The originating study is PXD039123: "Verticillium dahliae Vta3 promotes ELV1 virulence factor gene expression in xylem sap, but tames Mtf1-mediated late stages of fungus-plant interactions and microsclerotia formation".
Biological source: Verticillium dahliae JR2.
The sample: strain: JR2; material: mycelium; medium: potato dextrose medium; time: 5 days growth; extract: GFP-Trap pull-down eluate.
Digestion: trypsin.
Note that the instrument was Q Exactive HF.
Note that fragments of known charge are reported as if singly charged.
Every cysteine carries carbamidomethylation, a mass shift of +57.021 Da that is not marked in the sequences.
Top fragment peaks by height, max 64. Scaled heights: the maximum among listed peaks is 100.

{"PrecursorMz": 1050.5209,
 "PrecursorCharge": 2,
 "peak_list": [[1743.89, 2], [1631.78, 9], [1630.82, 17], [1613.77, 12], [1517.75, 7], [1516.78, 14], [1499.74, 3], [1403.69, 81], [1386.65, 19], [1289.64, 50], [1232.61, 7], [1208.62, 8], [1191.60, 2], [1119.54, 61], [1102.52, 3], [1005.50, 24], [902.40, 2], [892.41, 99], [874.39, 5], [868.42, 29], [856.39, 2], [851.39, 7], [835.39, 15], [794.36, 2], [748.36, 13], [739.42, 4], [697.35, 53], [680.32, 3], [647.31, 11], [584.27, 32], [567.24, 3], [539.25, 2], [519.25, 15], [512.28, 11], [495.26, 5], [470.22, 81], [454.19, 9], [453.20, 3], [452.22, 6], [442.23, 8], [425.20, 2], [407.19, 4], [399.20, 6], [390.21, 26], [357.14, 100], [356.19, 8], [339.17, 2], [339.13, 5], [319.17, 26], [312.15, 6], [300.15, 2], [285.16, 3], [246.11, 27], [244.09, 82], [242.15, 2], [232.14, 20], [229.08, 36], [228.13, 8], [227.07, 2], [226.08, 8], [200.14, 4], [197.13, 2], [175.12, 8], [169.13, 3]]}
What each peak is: 175.12: y1+ +R; 232.14: y2+ +G; 319.17: y3+ +S; 390.21: y4+ +A; 519.25: y5+ +E; 647.31: y6+ +Q; 748.36: y7+ +T; 835.39: y8+ +S; 892.41: y9+ +G; 1005.50: y10+ +I; 1119.54: y11+ +N; 1289.64: y13+ +GL; 1403.69: y14+ +N; 1516.78: y15+ +I; 1630.82: y16+ +N; 1743.89: y17+ +L; 229.08: b2+ +[Acetyl]-AD; 357.14: b3+ +Q; 470.22: b4+ +L; 584.27: b5+ +N; 697.35: b6+ +I; 868.42: b8+ +NG; 1208.62: b11+ +LNI; 874.39: y9-H2O+; 1102.52: y11-NH3+; 1386.65: y14-NH3+; 1499.74: y15-NH3+; 1613.77: y16-NH3+; 339.13: b3-H2O+; 452.22: b4-H2O+; 453.20: b4-NH3+; 567.24: b5-NH3+; 680.32: b6-NH3+; 794.36: b7-NH3+; 851.39: b8-NH3+; 1191.60: b11-NH3+; 442.23: a4+; 200.14: int LN-CO; 228.13: int LN; 242.15: int QL; 244.09: int DQ; 246.11: int GST; 285.16: int ING; 356.19: int QLN; 399.20: int NING
Best match: [Acetyl]-ADQLNINGLNIGSTQEASGR (0.99)
Mods: acetylation on the N-terminus; Elemental formula: C85H142N28O34; Backbone bonds with an ion: 18 of 19; Precursor neutral mass: 2099.027 Da